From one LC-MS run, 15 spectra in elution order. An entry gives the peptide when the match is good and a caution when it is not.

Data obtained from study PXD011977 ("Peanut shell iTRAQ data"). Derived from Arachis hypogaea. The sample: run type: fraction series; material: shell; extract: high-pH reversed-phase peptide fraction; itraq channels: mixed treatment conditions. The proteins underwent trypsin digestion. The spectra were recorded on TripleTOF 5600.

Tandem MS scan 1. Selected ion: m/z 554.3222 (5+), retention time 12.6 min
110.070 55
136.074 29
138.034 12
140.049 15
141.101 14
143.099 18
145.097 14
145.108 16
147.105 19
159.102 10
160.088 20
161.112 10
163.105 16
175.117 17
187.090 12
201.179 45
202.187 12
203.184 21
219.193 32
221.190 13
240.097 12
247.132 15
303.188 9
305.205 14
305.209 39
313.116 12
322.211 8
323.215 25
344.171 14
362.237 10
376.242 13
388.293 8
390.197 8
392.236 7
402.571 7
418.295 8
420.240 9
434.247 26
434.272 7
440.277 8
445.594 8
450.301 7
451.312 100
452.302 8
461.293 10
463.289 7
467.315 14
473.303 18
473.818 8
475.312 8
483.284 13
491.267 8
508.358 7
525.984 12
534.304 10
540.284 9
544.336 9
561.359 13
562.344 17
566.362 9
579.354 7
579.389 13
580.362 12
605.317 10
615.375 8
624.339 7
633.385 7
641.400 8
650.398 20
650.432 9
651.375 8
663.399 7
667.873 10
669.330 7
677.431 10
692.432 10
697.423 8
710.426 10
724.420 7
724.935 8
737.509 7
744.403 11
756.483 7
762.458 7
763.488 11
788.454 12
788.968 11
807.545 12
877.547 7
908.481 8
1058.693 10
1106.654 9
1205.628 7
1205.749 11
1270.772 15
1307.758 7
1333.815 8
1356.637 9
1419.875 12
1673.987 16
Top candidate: (itraq8)-K(itraq8)AHLM(ox)EIQVN(deam)GGTIAQK(itraq8) (medium, 75%) or (itraq8)-K(itraq8)AHLM(ox)EIQVNGGTIAQK(itraq8) isolated at M+1 (very low, 5%) or (itraq8)-K(itraq8)AHIM(ox)EIQVNGGTIAQK(itraq8) isolated at M+1 (very low, 5%)
Assigned peaks under the best match: H immonium at 110.070, tag ion at 305.209, b5^3+ at 402.571, b6^3+ at 445.594, y1 at 451.312, y6^2+ at 461.293, b3^2+ at 473.303, b7^3+ at 483.284, b8^3+ at 525.984, y2-18 at 561.359, y2-17 at 562.344, y3-17 at 633.385, y3 at 650.398, b6^2+ at 667.873, b7^2+ at 724.420, b1 at 737.509, y4 at 763.488, b8^2+ at 788.454, b4 at 1058.693, b5 at 1205.749, b6-64 at 1270.772

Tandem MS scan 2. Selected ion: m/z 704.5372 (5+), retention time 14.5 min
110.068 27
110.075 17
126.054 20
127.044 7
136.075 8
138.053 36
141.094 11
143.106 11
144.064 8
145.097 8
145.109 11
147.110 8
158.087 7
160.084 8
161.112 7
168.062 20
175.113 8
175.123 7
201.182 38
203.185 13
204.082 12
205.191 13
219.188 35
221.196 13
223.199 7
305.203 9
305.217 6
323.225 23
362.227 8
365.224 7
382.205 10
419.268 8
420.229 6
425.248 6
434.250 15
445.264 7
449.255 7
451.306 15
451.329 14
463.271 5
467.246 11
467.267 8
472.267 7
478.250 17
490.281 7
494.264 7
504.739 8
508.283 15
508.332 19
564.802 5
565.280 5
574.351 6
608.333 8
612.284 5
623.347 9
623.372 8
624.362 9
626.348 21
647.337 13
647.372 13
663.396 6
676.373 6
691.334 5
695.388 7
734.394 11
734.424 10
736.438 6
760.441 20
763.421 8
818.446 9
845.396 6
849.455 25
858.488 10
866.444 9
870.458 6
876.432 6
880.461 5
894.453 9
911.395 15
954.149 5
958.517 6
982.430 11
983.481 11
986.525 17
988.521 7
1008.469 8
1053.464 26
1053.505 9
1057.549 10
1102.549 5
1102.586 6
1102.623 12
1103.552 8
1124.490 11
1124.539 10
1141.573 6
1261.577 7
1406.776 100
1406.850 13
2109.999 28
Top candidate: (itraq8)-ETSIM(ox)QDFTDNDSELSN(deam)GGSLVDSFGK(itraq8) (very low, 15%) or (itraq8)-M(ox)ASAMVEDTNLEDDQLANMTTDDVVRASR (very low, 15%) or (itraq8)-ETSIM(ox)QDFTDNDSELSNGGSLVDSFGK(itraq8) isolated at M+1 (very low, 10%) or something unlisted (low, 60%)
Assigned peaks under the best match: y5-18^2+ at 420.229, b1 at 434.250, y2 at 508.332

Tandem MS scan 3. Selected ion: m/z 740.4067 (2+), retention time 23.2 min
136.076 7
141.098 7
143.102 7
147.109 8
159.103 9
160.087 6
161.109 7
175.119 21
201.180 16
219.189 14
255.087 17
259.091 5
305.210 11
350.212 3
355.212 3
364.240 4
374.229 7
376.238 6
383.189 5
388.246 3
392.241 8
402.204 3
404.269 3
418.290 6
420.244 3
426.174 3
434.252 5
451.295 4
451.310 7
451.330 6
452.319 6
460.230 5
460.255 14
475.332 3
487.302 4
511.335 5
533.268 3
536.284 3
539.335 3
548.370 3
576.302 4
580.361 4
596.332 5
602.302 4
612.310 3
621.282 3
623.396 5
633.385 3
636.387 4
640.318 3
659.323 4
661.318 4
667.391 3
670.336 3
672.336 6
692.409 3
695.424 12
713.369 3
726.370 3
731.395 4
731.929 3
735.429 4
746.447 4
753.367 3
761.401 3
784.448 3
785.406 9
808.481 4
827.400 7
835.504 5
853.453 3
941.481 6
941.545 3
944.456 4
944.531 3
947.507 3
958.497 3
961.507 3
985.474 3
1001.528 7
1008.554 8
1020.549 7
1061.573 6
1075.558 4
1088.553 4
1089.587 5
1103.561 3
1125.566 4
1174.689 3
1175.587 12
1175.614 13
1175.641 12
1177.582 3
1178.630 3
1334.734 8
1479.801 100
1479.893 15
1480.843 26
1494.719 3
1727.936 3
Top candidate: (itraq8)-SFGVLPDAVDR (medium, 70%) or something unlisted (very low, 30%)
Assigned peaks: y1 at 175.119, tag ion at 305.210, a1 at 364.240, b1 at 392.241, y4 at 460.255, y10-17^2+ at 536.284, b3 at 596.332, y6 at 672.336, prec-18^2+ at 731.395, y7 at 785.406, b5 at 808.481, y9 at 941.481, b7 at 1020.549, y10 at 1088.553, prec at 1479.801

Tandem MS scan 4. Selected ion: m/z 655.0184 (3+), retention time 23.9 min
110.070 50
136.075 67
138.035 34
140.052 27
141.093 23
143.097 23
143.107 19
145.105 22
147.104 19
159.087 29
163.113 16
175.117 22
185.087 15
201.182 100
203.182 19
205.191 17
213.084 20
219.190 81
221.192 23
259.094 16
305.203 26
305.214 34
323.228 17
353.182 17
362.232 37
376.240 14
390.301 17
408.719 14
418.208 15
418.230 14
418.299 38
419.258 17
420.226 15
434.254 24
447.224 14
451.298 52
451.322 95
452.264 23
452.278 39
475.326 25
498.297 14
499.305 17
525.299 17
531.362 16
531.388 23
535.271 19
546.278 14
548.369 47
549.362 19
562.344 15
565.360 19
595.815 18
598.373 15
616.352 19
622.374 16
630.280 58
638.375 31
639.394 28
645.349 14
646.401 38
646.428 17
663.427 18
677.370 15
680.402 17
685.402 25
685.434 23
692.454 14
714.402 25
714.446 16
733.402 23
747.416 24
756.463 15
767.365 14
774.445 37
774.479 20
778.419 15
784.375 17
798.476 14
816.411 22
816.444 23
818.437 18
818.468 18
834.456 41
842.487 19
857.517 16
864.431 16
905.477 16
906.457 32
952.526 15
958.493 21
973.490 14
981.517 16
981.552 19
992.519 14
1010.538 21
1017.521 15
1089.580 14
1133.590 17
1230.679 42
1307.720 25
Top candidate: (itraq8)-ILDQPGQQ(deam)TIM(ox)LER (very low, 25%) or (itraq8)-ILDQPGQQTIM(ox)LER isolated at M+1 (very low, 25%) or (itraq8)-ILDQPGQ(deam)QTIM(ox)LER (very low, 10%) or something unlisted (low, 40%)
Either deamidation, or the instrument picked a heavier isotope.
Assigned peaks under the best match: y1 at 175.117, tag ion at 305.214, a1 at 390.301, b1 at 418.299, b2 at 531.388, y4-18 at 546.278, b3 at 646.401, y5 at 677.370, b4-18 at 756.463, b4 at 774.479, y6 at 778.419, y8-18 at 1017.521

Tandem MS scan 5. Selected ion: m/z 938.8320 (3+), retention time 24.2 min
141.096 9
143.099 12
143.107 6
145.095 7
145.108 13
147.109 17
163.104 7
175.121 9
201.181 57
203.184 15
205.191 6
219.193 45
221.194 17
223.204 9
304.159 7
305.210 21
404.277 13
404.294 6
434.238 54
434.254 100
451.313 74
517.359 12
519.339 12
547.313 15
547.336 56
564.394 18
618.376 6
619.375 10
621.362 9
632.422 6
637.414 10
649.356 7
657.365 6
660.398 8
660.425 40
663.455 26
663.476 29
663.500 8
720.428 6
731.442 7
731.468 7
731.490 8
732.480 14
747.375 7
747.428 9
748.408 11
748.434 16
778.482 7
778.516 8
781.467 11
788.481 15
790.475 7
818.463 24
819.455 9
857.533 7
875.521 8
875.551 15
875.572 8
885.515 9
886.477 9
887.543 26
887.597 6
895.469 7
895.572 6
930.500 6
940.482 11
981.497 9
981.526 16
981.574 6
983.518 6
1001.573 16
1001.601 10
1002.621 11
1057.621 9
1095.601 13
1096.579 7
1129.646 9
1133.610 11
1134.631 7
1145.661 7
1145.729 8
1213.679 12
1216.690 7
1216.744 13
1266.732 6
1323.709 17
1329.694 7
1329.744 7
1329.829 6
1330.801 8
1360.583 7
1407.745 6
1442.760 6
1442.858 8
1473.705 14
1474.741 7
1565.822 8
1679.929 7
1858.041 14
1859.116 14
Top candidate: (itraq8)-TGWVHPNINLENPDQGVDAK(itraq8) isolated at M+2 (low, 40%) or something unlisted (low, 60%)
Assigned peaks: tag ion at 305.210, b5-18^2+ at 434.238, y1 at 451.313, y3-18 at 619.375, a3 at 621.362, b3 at 649.356, a4 at 720.428, b4 at 748.434, b7 at 1096.579, y8 at 1133.610, b9 at 1323.709, b11 at 1565.822

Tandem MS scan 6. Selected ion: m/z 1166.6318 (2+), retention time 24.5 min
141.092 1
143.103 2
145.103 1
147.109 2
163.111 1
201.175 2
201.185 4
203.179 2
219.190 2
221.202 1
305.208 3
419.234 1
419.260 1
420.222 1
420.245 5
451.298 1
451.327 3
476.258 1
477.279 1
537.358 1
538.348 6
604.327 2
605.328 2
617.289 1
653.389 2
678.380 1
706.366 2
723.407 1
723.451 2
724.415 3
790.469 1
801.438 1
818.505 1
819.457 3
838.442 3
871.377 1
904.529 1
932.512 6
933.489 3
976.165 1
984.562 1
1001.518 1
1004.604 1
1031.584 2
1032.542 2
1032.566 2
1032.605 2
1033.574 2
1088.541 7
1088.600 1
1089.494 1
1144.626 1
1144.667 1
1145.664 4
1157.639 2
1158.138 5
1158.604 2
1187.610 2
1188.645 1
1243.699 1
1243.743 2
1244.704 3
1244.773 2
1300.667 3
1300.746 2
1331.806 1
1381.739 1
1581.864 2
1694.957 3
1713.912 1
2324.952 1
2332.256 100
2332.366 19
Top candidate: (itraq8)-DGQTLNVLVSYDANSK(itraq8) (medium, 75%) or something unlisted (very low, 25%)
Assigned peaks: b1 at 420.245, y1 at 451.327, y2 at 538.348, b3 at 605.328, b4 at 706.366, b5-18 at 801.438, b5 at 819.457, y5 at 838.442, b6 at 933.489, y6 at 1001.518, b7 at 1032.566, b7 iso1 at 1033.574, y7 at 1088.541, b8 at 1145.664, prec-18^2+ at 1157.639, prec-17^2+ at 1158.138, y8 at 1187.610, b9 at 1244.704, y10-18 at 1381.739, prec at 2332.256

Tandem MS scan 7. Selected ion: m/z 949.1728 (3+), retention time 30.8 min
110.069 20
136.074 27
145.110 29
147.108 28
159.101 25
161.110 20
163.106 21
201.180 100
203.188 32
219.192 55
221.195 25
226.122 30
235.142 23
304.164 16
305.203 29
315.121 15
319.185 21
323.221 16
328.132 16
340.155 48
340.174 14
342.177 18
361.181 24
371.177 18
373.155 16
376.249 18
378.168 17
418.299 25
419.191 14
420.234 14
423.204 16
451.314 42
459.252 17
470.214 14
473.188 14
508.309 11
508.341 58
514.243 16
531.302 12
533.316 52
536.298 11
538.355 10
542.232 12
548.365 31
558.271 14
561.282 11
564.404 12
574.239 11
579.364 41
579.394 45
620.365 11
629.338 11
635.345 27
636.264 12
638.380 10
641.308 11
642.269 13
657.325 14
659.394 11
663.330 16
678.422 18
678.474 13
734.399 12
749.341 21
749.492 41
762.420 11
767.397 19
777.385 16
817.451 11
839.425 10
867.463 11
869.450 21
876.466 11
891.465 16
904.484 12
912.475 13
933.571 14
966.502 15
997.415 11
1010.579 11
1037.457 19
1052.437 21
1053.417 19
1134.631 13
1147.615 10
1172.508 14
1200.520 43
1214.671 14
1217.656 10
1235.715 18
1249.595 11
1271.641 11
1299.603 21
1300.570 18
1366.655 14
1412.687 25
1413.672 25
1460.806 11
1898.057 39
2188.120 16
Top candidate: VYDEELQEGHVLVVPQNFAVAGK(itraq8) (fairly high, 90%)
Intensity explained: 20%
Assigned peaks: H immonium at 110.069, Y immonium at 136.074, a2 at 235.142, b3 at 378.168, y1 at 451.314, y2 at 508.341, b5 at 636.264, y10-17^2+ at 659.394, b6 at 749.341, y5 at 749.492, b17-18^2+ at 966.502, y7 at 1010.579, b10 at 1200.520, y9 at 1235.715, b11 at 1299.603, b12 at 1412.687

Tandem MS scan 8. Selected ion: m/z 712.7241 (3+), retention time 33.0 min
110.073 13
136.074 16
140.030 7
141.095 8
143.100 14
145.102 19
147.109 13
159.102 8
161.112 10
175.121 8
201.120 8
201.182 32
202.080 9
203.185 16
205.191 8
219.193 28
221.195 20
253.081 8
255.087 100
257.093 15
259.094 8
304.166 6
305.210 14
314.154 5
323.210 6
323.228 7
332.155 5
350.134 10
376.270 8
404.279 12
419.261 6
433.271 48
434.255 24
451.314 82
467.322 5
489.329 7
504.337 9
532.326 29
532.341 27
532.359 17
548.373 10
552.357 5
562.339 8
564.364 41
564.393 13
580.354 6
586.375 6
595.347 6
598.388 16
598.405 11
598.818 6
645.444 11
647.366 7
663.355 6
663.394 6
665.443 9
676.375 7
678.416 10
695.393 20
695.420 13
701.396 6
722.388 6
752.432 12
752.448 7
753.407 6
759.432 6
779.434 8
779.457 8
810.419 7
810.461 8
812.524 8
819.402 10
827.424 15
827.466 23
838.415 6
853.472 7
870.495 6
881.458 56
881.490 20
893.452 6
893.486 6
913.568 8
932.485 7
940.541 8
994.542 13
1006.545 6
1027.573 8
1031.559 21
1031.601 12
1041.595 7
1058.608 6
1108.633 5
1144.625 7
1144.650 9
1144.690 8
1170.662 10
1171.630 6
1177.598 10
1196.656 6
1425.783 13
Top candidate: (itraq8)-QVYGELNSLDNFK(itraq8) isolated at M+1 (high, 98%)
Intensity explained: 29%
Assigned peaks: Y immonium at 136.074, tag ion at 305.210, int(YGE) at 350.134, b1 at 433.271, y1 at 451.314, a2 at 504.337, b2 at 532.341, y2 at 598.388, b3 at 695.393, b4 at 752.432, y4-17 at 810.419, y4 at 827.466, a5 at 853.472, b5 at 881.458, y5 at 940.541, b6 at 994.542, y6 at 1027.573, b8-18 at 1177.598

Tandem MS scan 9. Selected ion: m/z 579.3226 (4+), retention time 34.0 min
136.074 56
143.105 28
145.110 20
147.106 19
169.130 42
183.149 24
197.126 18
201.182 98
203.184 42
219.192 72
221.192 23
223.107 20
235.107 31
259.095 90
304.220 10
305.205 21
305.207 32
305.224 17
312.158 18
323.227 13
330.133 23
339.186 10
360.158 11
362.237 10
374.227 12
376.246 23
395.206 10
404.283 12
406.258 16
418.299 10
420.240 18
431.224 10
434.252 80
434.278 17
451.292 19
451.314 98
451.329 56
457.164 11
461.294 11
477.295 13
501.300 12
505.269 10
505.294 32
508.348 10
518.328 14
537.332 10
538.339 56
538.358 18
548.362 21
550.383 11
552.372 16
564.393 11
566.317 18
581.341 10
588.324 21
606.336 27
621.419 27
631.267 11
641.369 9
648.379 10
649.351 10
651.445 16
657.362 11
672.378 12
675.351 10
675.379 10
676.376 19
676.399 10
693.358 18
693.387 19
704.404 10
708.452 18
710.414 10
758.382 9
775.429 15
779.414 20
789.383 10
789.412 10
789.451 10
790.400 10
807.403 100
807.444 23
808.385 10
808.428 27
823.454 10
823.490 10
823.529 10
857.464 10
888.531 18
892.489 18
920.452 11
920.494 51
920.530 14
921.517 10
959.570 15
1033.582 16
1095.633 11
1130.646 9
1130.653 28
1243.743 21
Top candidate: (itraq8)-EATSNLLPVN(deam)FN(deam)GLSK(itraq8) (low, 55%) or (itraq8)-EATSNLLPVNFN(deam)GLSK(itraq8) isolated at M+1 (very low, 35%)
Either deamidation, or the instrument picked a heavier isotope.
Assigned peaks under the best match: a1 at 406.258, b1 at 434.252, y1 at 451.314, a2 at 477.295, b2 at 505.294, y2 at 538.358, b3-18 at 588.324, b3 at 606.336, int(PVN(deam)FN(deam)G) at 631.267, y3 at 651.445, b4-18 at 675.351, y4 at 708.452, a5 at 779.414, b5-18 at 789.412, b5-17 at 790.400, b5 at 807.403, y5 at 823.490, b6 at 920.494, b7 at 1033.582, b8 at 1130.646

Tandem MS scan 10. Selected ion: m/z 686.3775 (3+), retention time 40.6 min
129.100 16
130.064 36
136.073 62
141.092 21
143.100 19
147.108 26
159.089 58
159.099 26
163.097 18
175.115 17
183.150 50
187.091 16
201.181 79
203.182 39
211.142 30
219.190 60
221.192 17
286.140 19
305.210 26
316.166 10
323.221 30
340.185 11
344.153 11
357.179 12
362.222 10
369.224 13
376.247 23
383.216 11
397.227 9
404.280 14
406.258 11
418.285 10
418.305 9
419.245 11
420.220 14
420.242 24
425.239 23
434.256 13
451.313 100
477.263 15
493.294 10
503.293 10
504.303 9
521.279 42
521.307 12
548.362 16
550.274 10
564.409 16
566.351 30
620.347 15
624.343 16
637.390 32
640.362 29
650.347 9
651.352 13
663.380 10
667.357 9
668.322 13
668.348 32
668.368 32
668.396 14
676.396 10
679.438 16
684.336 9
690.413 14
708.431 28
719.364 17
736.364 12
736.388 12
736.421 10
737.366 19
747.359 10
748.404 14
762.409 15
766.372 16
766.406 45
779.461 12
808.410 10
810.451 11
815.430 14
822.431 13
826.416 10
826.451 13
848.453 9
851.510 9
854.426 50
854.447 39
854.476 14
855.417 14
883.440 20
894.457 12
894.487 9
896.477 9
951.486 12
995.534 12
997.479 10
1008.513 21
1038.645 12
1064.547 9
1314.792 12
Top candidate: (itraq8)-DTFWPIVN(deam)AAADK(itraq8) (fairly high, 95%)
Intensity explained: 26%
Assigned peaks: int(VN(deam)A) at 286.140, int(VN(deam)AA) at 357.179, int(WPI) at 397.227, b1 at 420.242, int(PIVN(deam)) at 425.239, y1 at 451.313, a2 at 493.294, b2 at 521.279, y2 at 566.351, y3-17 at 620.347, y3 at 637.390, a3 at 640.362, b3-18 at 650.347, b3 at 668.348, y4-18 at 690.413, y4 at 708.431, y5 at 779.461, y12-18^2+ at 810.451, b4 at 854.426, y6 at 894.487, b5 at 951.486

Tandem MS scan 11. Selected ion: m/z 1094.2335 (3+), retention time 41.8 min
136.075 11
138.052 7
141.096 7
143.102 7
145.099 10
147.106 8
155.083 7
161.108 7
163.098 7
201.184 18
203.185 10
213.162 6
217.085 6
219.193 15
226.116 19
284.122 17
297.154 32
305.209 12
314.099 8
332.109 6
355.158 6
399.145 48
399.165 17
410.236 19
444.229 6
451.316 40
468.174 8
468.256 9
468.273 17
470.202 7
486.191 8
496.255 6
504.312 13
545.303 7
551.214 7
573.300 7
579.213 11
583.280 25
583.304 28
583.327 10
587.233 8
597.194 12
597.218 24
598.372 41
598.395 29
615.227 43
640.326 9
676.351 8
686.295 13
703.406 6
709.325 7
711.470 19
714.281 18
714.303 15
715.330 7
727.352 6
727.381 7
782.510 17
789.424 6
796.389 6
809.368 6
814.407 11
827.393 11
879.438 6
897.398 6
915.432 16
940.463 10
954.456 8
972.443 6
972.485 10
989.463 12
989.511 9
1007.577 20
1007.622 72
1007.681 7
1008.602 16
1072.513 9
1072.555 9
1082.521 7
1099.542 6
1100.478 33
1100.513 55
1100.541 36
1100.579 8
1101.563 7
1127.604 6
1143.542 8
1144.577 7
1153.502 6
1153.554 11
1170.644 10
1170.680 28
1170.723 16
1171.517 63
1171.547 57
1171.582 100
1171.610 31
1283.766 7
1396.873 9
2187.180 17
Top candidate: (itraq8)-YDGSSTGQAPGEDSEVILYPQAIFK(itraq8) (high, 99%)
Intensity explained: 40% | Specificity: one end was not made by the enzyme
Assigned peaks: Y immonium at 136.075, int(APG) at 226.116, int(PGE) at 284.122, int(QAP) at 297.154, int(EDS-18) at 314.099, int(EDS) at 332.109, int(APGE) at 355.158, int(PQAI) at 410.236, y1 at 451.316, b1 at 468.273, y6^2+ at 504.312, b2 at 583.304, y2 at 598.395, int(PGEDSE) at 615.227, b3 at 640.326, y3 at 711.470, b4 at 727.352, y4 at 782.510, b5-18 at 796.389, b6 at 915.432, b7-18 at 954.456, b7 at 972.443, y6 at 1007.622, a8 at 1072.513, b8-18 at 1082.521, b8 at 1100.513, b9-18 at 1153.554, y7 at 1170.680, b9 at 1171.547, y8 at 1283.766, y9 at 1396.873

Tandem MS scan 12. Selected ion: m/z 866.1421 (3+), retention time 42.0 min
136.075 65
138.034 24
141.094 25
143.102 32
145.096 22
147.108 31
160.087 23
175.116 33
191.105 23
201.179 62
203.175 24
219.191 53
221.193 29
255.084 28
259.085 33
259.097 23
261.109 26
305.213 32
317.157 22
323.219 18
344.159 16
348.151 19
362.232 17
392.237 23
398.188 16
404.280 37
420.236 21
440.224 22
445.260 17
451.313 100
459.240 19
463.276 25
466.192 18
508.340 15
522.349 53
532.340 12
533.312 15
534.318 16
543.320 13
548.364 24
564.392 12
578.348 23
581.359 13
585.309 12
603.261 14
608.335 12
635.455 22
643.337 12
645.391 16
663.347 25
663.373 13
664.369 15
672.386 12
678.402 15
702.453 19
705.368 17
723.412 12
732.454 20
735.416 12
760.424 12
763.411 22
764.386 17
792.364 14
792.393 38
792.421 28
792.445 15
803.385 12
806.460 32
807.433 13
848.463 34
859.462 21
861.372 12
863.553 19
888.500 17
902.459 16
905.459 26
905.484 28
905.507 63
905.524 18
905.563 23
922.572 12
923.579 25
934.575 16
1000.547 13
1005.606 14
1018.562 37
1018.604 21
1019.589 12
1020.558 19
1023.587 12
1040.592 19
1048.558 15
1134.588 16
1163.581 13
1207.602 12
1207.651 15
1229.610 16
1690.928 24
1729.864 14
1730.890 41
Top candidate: (itraq8)-SAAEELLNN(deam)SGLSAADLLAK(itraq8) (low, 55%) or (itraq8)-SAAEELLN(deam)NSGLSAADLLAK(itraq8) (very low, 25%) or (itraq8)-SAAEELLNNSGLSAADLLAK(itraq8) isolated at M+1 (very low, 10%)
Either deamidation, or the instrument picked a heavier isotope.
Assigned peaks under the best match: b1 at 392.237, b2-18 at 445.260, y1 at 451.313, b2 at 463.276, y2 at 522.349, b3 at 534.318, b4 at 663.347, b5 at 792.393, y5 at 863.553, b6 at 905.484, y6 at 934.575, b7-18 at 1000.547, y7 at 1005.606, b7 at 1018.562, b9-18 at 1229.610

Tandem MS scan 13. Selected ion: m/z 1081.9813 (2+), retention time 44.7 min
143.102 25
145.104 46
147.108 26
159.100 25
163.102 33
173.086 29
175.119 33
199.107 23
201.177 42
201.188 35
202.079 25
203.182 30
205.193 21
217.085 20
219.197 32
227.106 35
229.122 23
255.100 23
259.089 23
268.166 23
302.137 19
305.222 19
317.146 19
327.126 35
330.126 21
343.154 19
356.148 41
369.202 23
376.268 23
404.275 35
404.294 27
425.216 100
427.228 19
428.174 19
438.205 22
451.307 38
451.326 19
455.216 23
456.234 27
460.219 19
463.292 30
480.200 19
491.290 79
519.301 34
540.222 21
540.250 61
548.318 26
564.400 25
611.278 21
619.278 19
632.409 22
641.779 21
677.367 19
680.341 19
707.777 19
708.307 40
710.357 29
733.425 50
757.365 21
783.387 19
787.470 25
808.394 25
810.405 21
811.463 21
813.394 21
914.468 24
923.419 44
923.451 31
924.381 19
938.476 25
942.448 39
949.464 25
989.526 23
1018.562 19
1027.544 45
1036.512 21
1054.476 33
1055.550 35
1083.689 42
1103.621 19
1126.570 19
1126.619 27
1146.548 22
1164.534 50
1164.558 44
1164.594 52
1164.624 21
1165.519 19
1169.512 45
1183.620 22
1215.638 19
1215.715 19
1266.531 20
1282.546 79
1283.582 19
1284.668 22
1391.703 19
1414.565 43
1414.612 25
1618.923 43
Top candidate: (itraq8)-WGMEDMNNMLTAEGSAT isolated at M+1 (medium, 65%) or something unlisted (very low, 35%)
Assigned peaks: y4-18 at 317.146, a1 at 463.292, b1 at 491.290, b2 at 548.318, b4 at 808.394, b5 at 923.419, b8 at 1282.546

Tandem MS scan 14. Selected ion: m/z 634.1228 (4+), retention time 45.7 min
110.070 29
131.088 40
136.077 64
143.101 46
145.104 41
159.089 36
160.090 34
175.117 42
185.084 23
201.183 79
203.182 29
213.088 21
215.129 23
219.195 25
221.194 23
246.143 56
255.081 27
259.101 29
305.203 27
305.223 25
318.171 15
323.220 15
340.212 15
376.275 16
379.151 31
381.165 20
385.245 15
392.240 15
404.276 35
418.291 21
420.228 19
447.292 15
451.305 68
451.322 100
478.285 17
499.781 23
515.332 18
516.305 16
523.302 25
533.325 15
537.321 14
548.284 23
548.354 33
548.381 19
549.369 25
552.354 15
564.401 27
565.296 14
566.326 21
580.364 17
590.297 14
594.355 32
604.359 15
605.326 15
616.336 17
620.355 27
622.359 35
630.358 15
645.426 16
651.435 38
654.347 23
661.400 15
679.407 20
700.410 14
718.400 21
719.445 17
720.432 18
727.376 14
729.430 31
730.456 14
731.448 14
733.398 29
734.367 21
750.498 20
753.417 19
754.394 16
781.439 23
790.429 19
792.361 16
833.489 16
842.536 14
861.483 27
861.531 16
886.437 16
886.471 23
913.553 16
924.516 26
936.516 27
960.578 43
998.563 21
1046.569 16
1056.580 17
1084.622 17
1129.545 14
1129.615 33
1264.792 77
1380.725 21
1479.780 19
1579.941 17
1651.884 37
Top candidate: (itraq8)-ISDIQHMPATVATLVSLK(itraq8) isolated at M+1 (high, 99%)
Intensity explained: 19%
Assigned peaks: H immonium at 110.070, b1 at 418.291, y1 at 451.322, b6^2+ at 499.781, y2 at 564.401, b7^2+ at 565.296, b8-17^2+ at 605.326, b3 at 620.355, y3 at 651.435, y4 at 750.498, b5 at 861.483, b6 at 998.563, b7 at 1129.615, b10-18 at 1380.725, b11-18 at 1479.780, b13-18 at 1651.884

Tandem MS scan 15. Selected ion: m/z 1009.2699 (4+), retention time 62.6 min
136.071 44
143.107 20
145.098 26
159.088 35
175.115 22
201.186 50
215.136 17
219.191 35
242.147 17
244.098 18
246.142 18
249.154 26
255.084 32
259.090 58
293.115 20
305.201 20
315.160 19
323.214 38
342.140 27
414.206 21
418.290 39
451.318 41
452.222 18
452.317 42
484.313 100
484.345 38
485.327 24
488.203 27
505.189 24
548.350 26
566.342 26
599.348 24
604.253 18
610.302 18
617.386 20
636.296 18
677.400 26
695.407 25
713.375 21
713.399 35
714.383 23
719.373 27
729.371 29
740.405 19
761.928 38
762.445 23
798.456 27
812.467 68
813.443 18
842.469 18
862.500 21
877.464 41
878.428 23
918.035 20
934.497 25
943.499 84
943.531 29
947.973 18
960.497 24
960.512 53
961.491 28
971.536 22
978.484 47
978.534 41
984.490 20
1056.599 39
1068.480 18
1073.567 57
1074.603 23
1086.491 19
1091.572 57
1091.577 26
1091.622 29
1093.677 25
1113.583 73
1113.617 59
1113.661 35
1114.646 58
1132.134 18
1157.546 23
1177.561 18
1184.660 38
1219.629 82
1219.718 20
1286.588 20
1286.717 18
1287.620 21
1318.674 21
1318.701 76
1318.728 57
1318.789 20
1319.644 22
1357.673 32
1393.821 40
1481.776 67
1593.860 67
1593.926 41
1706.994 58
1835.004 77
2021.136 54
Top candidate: (itraq8)-K(itraq8)IEDAVEEAIQWLEGN(deam)QLAEADEFEDK(itraq8) isolated at M+1 (low, 45%) or (itraq8)-K(itraq8)IEDAVEEAIQWLEGNQ(deam)LAEADEFEDK(itraq8) isolated at M+1 (very low, 10%) or something unlisted (low, 45%)
Assigned peaks under the best match: y1 at 451.318, y2 at 566.342, b8^2+ at 761.928, y4 at 842.469, b11^2+ at 918.035, b14^2+ at 1132.134, y7 at 1157.546, y8 at 1286.588, b7 at 1393.821, b10 at 1706.994, b11 at 1835.004, b12 at 2021.136